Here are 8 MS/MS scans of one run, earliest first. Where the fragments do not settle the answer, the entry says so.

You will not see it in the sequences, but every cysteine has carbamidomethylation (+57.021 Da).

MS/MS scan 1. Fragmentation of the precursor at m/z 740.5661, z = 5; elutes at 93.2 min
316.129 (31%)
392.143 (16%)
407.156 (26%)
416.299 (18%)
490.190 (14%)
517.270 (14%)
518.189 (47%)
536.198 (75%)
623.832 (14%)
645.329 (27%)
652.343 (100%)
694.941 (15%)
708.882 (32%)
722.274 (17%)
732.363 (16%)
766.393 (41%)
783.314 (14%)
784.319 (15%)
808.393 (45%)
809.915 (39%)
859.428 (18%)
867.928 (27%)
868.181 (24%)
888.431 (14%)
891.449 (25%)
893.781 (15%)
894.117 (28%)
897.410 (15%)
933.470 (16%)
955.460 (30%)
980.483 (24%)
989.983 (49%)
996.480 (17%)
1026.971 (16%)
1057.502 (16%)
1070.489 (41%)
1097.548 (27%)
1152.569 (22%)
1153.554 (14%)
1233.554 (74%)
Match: IDPTVTMMQVEEKPDVTYSDIGGCKEQIDKLR at M+3
Match probability: 85%
Not ruled out: nothing close
Modifications: only the fixed ones | Monoisotopic mass: 3694.7892 Da | Neutral mass: 3697.794 Da (M+3 peak)
Assigned peaks: 416.30: y3 +KLR, 623.83: y10++, 652.34: y11++ +G, 708.88: y12++ +I, 766.39: y13++ +D, 809.92: y14++ +S, 891.45: y15++ +Y, 1097.55: y19++, 893.78: y23+++, 1057.50: y27+++, 933.47: y16-NH3++, 1152.57: y20-H2O++, 894.12: y23+++ isotope

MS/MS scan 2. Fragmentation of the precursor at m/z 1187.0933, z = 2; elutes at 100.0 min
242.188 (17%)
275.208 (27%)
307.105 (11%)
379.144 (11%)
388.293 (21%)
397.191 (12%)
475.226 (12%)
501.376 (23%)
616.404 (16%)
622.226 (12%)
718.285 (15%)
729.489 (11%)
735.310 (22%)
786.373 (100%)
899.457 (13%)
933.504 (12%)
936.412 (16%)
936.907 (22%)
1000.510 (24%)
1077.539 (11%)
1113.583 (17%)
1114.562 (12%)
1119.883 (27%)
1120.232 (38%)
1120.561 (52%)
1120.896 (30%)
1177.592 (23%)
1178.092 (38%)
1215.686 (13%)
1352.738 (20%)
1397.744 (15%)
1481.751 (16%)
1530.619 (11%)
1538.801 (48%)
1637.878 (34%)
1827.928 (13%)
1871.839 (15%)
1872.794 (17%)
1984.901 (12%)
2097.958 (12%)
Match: FACENIVGEHDEEIIDILKK at M+1
Match probability: 99%
Not ruled out: nothing close
Modifications: only the fixed ones | Monoisotopic mass: 2371.1730 Da | Neutral mass: 2372.172 Da (M+1 peak)
Assigned peaks: 275.21: y2 +KK, 388.29: y3 +L, 501.38: y4 +I, 616.40: y5 +D, 729.49: y6 +I, 1215.69: y10, 1352.74: y11 +H, 1538.80: y13 +GE, 1637.88: y14 +V, 1077.54: y18++, 379.14: b3 +FAC, 622.23: b5 +EN, 735.31: b6 +I, 1530.62: b13, 936.41: b16++ +IID, 1984.90: b17 +I, 718.29: b6-NH3, 1177.59: precursor-H2O++, 1178.09: precursor-NH3++, 242.19: LK internal, 936.91: b16++ isotope

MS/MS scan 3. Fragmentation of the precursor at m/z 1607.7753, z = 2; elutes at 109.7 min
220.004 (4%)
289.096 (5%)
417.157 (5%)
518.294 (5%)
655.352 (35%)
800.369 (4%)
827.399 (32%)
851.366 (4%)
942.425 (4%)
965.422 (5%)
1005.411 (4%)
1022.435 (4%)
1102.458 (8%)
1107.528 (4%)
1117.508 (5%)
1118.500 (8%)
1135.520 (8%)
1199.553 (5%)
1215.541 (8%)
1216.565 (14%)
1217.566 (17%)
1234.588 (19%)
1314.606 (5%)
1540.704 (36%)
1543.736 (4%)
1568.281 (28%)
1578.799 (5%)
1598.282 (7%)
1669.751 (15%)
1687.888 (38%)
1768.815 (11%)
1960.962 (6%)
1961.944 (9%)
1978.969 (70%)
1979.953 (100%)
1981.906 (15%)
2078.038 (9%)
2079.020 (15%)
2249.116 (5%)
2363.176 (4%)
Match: YASICQQNGLVPIVEPEVLCDGDHTLER at M+2
Match probability: 99%
Not ruled out: nothing close
Modifications: only the fixed ones | Monoisotopic mass: 3211.5278 Da | Neutral mass: 3213.536 Da (M+2 peak)
Assigned peaks: 518.29: y4, 655.35: y5 +H, 827.40: y7 +GD, 942.43: y8 +D, 1102.46: y9 +C, 1215.54: y10 +L, 1314.61: y11 +V, 1540.70: y13 +PE, 1669.75: y14 +E, 1768.82: y15 +V, 1978.97: y17 +PI, 2078.04: y18 +V, 851.37: b7, 965.42: b8 +N, 1022.44: b9 +G, 1135.52: b10 +L, 1234.59: b11 +V, 1005.41: b9-NH3, 1117.51: b10-H2O, 1118.50: b10-NH3, 1217.57: b11-NH3, 1107.53: a10, 289.10: CQ internal, 417.16: CQQ internal

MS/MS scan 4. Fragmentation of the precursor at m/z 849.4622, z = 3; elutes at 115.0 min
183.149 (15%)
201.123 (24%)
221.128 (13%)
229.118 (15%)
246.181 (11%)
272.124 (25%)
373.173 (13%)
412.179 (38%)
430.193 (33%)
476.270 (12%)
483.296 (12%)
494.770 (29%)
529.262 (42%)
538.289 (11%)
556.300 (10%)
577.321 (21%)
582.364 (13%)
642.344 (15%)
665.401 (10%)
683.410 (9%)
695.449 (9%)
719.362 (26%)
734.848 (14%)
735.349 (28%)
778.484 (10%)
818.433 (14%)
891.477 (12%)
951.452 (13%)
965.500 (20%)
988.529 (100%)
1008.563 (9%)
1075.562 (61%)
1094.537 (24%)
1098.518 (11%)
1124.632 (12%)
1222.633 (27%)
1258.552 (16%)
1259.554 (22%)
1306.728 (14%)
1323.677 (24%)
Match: (carb)-VETGVLKPGTVVTFSPSNITTEVK
Match probability: 90%
Not ruled out: nothing close
Modifications: carbamylation on the N-terminus | Monoisotopic mass: 2545.3639 Da | Mass error: +0.3 ppm | Neutral mass: 2545.365 Da
Assigned peaks: 246.18: y2 +VK, 476.27: y4 +TE, 577.32: y5 +T, 891.48: y8 +SNI, 988.53: y9 +P, 494.77: y9++, 1075.56: y10 +S, 538.29: y10++, 1222.63: y11 +F, 1323.68: y12 +T, 272.12: b2 +(carb)-VE, 373.17: b3 +T, 430.19: b4 +G, 529.26: b5 +V, 642.34: b6 +L, 1124.63: b11, 412.18: b4-H2O, 1306.73: b13-H2O, 201.12: TV internal, 229.12: EV internal

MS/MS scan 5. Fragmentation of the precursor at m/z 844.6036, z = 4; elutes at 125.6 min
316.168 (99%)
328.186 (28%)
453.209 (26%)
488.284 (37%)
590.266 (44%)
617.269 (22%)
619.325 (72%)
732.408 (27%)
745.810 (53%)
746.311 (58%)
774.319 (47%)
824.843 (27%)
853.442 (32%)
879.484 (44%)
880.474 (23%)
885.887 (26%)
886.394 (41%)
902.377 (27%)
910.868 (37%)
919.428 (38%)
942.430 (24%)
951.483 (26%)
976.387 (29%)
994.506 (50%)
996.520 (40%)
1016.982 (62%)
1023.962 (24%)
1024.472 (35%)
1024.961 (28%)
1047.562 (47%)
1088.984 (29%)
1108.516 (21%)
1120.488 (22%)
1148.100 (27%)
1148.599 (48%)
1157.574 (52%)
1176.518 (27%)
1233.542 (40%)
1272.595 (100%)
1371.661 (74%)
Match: VLPFGMSDNFWEMGDTGPCGPCSEIHYDR at M+1
Match probability: 80%
Not ruled out: VLPFGMSDN(deam)FWEMGDTGPCGPCSEIHYDR (5%)
Neutral mass: 3374.385 Da (M+1 peak)
Assigned peaks under the best match: 453.21: y3 +YDR, 590.27: y4 +H, 919.43: y7 +SEI, 1176.52: y9 +PC, 1233.54: y10 +G, 617.27: y10++, 745.81: y12++ +PC, 774.32: y13++ +G, 824.84: y14++ +T, 910.87: y16++ +GD, 976.39: y17++ +M, 1108.52: b10, 746.31: y12++ isotope

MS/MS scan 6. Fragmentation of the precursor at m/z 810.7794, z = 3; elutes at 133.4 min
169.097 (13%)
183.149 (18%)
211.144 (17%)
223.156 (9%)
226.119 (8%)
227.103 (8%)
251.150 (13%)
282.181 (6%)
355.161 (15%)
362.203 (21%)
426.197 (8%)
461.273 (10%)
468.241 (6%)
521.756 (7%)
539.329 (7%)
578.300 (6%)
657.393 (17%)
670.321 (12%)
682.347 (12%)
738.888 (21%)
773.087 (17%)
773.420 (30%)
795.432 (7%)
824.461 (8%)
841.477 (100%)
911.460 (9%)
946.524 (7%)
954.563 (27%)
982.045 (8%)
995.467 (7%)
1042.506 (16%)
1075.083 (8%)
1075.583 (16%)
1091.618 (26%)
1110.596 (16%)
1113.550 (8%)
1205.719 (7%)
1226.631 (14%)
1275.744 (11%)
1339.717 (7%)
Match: LPAGEAMLQMIAIHLPSPVVSQK
Match probability: 95%
Not ruled out: nothing close
Modifications: none | Monoisotopic mass: 2429.3175 Da | Mass error: -0.4 ppm | Neutral mass: 2429.316 Da
Assigned peaks: 362.20: y3 +SQK, 461.27: y4 +V, 657.39: y6 +PV, 841.48: y8 +PS, 954.56: y9 +L, 1091.62: y10 +H, 1275.74: y12 +AI, 824.46: y15++ +QMI, 946.52: y17++ +ML, 982.05: y18++ +A, 1075.08: y20++ +GE, 1110.60: y21++ +A, 773.09: y22+++ +P, 211.14: b2 +LP, 282.18: b3 +A, 468.24: b5 +GE, 670.32: b7 +AM, 911.46: b9 +LQ, 1042.51: b10 +M, 1226.63: b12 +IA, 1339.72: b13 +I, 738.89: b14++ +H, 795.43: b15++ +L, 183.15: a2, 169.10: PA internal, 223.16: IH-CO internal, 226.12: PAG internal, 251.15: IH internal, 355.16: PAGE internal, 426.20: PAGEA internal, 773.42: y22+++ isotope, 1075.58: y20++ isotope

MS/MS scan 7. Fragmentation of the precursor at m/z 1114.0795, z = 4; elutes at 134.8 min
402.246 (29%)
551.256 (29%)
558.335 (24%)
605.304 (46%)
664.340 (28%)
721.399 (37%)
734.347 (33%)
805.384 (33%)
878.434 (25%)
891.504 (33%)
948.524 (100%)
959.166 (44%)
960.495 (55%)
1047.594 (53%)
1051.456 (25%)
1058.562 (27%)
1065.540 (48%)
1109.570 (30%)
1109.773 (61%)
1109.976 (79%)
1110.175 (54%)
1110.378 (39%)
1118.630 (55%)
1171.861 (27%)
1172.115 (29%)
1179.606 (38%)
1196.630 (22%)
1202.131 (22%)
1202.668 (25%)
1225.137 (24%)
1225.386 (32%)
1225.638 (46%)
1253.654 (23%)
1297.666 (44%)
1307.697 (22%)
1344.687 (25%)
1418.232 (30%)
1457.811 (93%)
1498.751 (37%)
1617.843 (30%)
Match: RVLYACMLTAKPCLLEPVYSVEIQCPEIAVGGIYGVLNR at M+1
Match probability: 90%
Not ruled out: nothing close
Modifications: only the fixed ones | Monoisotopic mass: 4451.2878 Da | Neutral mass: 4452.289 Da (M+1 peak)
Assigned peaks: 402.25: y3 +LNR, 558.34: y5 +GV, 721.40: y6 +Y, 891.50: y8 +GI, 948.52: y9 +G, 1047.59: y10 +V, 1118.63: y11 +A, 1457.81: y14 +PEI, 1617.84: y15 +C, 1179.61: b10, 1307.70: b11 +K, 960.50: b16++, 1058.56: b18++ +PV, 1297.67: b22++, 1418.23: b24++ +IQ, 1109.57: precursor-NH3++++

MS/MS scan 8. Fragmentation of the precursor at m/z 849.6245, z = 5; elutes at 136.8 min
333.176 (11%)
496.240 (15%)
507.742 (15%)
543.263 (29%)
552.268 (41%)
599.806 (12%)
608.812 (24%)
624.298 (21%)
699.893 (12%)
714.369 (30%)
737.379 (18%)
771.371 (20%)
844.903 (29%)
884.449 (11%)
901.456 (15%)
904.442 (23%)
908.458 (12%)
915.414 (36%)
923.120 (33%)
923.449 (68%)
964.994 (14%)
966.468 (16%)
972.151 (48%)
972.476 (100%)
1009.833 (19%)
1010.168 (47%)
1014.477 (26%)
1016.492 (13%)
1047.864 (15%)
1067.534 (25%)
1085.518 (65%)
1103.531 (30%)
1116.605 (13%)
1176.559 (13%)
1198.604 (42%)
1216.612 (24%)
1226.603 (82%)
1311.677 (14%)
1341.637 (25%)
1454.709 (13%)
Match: EGAMSRPFGVALLFGGFDEKGPQLFHLDPSGTFIQYDAK at M+1
Match probability: 90%
Not ruled out: nothing close
Modifications: none | Monoisotopic mass: 4242.0885 Da | Neutral mass: 4243.086 Da (M+1 peak)
Assigned peaks: 333.18: y3 +DAK, 496.24: y4 +Y, 624.30: y5 +Q, 737.38: y6 +I, 884.45: y7 +F, 1226.60: y11, 1341.64: y12 +D, 1454.71: y13 +L, 1067.53: y19++, 923.12: y25+++, 1009.83: y27+++ +LF, 1103.53: b11, 552.27: b11++, 1216.61: b12 +L, 608.81: b12++, 915.41: b9-H2O, 1014.48: b10-H2O, 507.74: b10-H2O++, 1085.52: b11-H2O, 543.26: b11-H2O++, 1198.60: b12-H2O, 599.81: b12-H2O++, 1311.68: b13-H2O, 923.45: y25+++ isotope, 1010.17: y27+++ isotope

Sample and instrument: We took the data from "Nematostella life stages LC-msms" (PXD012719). The sample was obtained from Nematostella vectensis. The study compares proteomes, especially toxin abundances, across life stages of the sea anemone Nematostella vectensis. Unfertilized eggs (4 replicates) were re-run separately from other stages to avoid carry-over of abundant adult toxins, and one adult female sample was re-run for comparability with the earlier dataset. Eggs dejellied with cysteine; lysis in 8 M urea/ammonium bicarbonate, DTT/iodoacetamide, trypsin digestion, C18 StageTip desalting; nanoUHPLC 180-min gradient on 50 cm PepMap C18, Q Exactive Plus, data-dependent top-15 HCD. Digestion protease: trypsin. Fragmentation was done with HCD.